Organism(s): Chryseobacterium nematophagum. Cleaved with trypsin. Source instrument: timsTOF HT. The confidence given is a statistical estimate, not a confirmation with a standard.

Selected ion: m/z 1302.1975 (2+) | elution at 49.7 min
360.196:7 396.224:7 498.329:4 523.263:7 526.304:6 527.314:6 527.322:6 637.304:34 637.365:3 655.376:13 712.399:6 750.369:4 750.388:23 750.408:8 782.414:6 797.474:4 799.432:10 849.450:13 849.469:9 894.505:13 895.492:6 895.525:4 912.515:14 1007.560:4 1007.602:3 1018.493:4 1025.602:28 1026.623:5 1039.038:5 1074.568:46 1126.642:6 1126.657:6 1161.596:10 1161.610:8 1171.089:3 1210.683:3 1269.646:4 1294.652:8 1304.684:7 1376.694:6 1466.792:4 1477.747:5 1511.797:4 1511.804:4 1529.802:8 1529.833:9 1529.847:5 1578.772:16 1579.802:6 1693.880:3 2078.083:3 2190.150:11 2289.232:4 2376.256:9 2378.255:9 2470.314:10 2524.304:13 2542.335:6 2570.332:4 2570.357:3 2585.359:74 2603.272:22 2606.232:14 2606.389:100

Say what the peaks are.
| m/z | ion |
|---|---|
| 360.196 | y3 |
| 523.263 | y4 |
| 637.304 | y5 |
| 750.388 | y6 |
| 849.450 | y7 |
| 1074.568 | y10 |
| 1161.596 | y11 |
| 1376.694 | y13 |
| 1477.747 | y14 |
| 1578.772 | y15 |
| 1039.038 | y20^2 |
| 2190.150 | y21 |
| 2289.232 | y22 |
| 2376.256 | y23 |
| 527.322 | b5 |
| 655.376 | b6 |
| 712.399 | b7 |
| 799.432 | b8 |
| 912.515 | b9 |
| 1025.602 | b10 |
| 1126.642 | b11 |
| 1529.802 | b15 |
| 396.224 | b4-H2O |
| 637.365 | b6-H2O |
| 782.414 | b8-NH3 |
| 894.505 | b9-H2O |
| 895.492 | b9-NH3 |
| 1007.602 | b10-H2O |
| 1210.683 | b12-NH3 |
| 1511.804 | b15-H2O |

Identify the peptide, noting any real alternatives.
NLSVIQGSLITTNTSPGAVINYNAR, almost certain

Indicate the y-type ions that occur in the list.
y3, y4, y5, y6, y7, y10, y11, y13, y14, y15, y20, y21, y22 and y23.

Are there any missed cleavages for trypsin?
None.

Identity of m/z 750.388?
Identity of m/z 750.388: y6 - the last 6 residues (INYNAR), charge 1+.

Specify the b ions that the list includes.
b5, b6, b7, b8, b9, b10, b11 and b15.